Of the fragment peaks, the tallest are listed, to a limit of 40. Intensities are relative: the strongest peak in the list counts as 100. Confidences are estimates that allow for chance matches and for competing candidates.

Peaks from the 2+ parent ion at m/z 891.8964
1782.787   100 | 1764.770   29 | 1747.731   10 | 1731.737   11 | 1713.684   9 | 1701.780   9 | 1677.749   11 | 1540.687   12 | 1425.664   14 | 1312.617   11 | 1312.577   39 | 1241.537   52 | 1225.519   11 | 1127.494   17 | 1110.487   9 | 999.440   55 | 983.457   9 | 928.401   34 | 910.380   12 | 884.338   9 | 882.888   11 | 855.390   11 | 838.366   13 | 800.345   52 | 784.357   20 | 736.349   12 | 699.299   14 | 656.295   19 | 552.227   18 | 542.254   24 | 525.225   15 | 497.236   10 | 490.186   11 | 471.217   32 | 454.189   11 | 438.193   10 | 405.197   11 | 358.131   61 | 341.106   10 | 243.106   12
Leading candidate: NQDLANQAQTFM(ox)EEK
Certainty: confident
Modified residues: oxidation on M12 | Elemental formula: C73H115N21O29S | Calculated monoisotopic mass: 1781.7890 Da | Error: -6.0 ppm | Explained intensity: 81% | Cleavages seen: 11 of 14 | Source protein: Type-4 ice-structuring protein LS-12 (LOC116047403, A0A8C9X0V8) | Neutral mass: 1781.778 Da
Ion assignments: 405.20 -> y3, 552.23 -> y4, 699.30 -> y5, 800.35 -> y6, 928.40 -> y7, 999.44 -> y8, 1127.49 -> y9, 1241.54 -> y10, 1312.58 -> y11, 1425.66 -> y12, 1540.69 -> y13, 243.11 -> b2, 358.13 -> b3, 471.22 -> b4, 542.25 -> b5, 656.30 -> b6, 784.36 -> b7, 855.39 -> b8, 983.46 -> b9, 736.35 -> y6-CH4SO, 341.11 -> b3-NH3, 454.19 -> b4-NH3, 525.23 -> b5-NH3, 838.37 -> b8-NH3, 882.89 -> precursor-H2O^2, 1782.79 -> precursor

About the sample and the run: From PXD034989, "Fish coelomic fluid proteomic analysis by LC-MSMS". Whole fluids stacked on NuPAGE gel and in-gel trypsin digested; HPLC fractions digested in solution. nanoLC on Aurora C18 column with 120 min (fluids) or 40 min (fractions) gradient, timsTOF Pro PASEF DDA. Digestion enzyme: trypsin. Which instrument? timsTOF Pro.